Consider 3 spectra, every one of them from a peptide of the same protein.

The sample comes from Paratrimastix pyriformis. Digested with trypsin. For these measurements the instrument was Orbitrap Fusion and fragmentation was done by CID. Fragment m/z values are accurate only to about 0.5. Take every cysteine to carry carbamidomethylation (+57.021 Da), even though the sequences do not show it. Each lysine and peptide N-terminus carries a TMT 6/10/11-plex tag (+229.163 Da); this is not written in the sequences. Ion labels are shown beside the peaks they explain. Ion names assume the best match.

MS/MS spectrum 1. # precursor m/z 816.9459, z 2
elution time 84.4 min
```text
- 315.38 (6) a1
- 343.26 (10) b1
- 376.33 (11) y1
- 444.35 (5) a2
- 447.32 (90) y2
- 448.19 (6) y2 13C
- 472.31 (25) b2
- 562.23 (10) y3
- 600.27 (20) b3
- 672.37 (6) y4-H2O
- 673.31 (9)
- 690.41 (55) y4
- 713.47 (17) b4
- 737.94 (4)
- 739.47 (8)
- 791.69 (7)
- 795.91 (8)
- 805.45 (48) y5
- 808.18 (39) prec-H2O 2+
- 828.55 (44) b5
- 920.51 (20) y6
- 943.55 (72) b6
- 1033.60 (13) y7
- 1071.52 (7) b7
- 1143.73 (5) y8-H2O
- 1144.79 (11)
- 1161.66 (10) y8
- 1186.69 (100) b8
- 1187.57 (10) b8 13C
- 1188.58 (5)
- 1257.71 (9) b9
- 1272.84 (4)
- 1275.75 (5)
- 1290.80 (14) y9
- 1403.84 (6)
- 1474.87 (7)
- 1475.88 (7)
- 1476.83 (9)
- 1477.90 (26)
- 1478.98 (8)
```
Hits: {"LEQLDDQDAK": 0.99}

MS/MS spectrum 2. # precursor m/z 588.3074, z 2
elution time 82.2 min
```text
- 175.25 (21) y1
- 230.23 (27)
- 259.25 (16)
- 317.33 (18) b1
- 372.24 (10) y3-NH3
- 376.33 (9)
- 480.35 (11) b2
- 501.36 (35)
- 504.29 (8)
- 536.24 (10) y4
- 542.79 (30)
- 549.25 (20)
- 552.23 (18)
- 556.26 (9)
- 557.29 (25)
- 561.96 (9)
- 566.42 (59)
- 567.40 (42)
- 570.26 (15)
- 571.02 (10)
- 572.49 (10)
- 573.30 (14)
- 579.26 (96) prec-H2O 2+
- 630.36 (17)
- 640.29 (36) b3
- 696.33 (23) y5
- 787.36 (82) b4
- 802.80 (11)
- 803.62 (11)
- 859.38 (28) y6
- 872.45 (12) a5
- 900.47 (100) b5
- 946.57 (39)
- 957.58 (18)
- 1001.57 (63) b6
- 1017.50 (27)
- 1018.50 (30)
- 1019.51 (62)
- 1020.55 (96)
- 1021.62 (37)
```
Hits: {"SYCFLTR": 0.99}

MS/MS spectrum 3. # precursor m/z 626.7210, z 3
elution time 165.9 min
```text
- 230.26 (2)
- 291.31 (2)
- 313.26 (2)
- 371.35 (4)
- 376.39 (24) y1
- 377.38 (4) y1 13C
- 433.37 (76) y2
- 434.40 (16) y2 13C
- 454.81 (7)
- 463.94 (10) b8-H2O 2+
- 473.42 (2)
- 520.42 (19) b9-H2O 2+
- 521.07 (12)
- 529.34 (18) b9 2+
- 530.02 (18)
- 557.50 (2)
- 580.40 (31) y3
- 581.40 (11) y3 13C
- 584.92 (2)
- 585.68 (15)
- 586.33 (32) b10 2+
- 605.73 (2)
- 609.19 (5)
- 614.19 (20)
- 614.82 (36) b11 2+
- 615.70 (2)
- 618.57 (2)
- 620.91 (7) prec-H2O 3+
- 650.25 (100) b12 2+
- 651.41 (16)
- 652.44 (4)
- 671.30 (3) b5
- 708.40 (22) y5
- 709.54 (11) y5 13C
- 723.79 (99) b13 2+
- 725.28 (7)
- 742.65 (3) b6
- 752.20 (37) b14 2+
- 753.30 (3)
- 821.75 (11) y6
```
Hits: {"VAATVATTILGAFGK": 0.99}

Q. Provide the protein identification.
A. UPF0505 protein C16orf62 (PAPYR_9680, A0ABQ8UAL4).

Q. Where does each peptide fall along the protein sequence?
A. LEQLDDQDAK (111-120), SYCFLTR (250-256), VAATVATTILGAFGK (620-634).

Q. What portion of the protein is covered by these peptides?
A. Together they cover 32 out of 1117 residues (3%).